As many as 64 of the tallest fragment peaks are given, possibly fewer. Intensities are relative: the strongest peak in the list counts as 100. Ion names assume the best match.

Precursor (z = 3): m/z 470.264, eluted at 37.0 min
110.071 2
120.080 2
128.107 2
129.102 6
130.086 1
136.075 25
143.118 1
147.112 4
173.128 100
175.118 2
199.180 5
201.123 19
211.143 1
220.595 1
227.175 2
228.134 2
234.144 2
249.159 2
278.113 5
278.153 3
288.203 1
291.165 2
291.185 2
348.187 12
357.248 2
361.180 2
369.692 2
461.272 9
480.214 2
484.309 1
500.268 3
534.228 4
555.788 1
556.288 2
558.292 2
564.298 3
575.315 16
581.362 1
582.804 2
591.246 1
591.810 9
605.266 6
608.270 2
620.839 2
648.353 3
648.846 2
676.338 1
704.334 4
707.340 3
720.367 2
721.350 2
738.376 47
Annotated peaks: y1 = 175.118; y2 = 288.203; y4 = 581.362; y4++ = 291.185; y9++ = 556.288; y10++ = 591.810; y11++ = 648.353; b2 = 227.175; y10-H2O++ = 582.804; a2 = 199.180; imm. H = 110.071
Best hit: ILATAGWDHRIR, very likely, 90%
Modifications: none; Chemical formula: C63H101N21O16; Backbone bonds with an ion: 6 of 11; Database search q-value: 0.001; From protein: Guanine nucleotide-binding protein subunit beta-like protein 1 (GNB1L, Q9BYB4); Location: 267-278; Species: Homo sapiens; Neutral mass: 1407.770 Da; Residues whose order the peaks leave open: T4-D8, H9-R10
Probable second peptide in the scan: RFDDAVVQSDMK, charge 3, m/z 470.89; its peaks: y1 = 147.112; y2 = 278.153; y4 = 480.214; b4 = 534.228; b5 = 605.266; y5 = 608.270; b6 = 704.334; y6 = 707.340

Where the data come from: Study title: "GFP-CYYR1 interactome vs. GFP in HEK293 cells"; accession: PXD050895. Sample species: Homo sapiens. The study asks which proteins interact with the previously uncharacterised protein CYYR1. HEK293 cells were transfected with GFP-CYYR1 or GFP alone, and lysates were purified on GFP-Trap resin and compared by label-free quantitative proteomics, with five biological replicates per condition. Sample details: strain: HEK293; material: cell lysate; extract: GFP-Trap affinity pull-down. The proteins were cleaved with trypsin. The peptide ions were fragmented by HCD; the mass spectrometer was Q Exactive HF-X.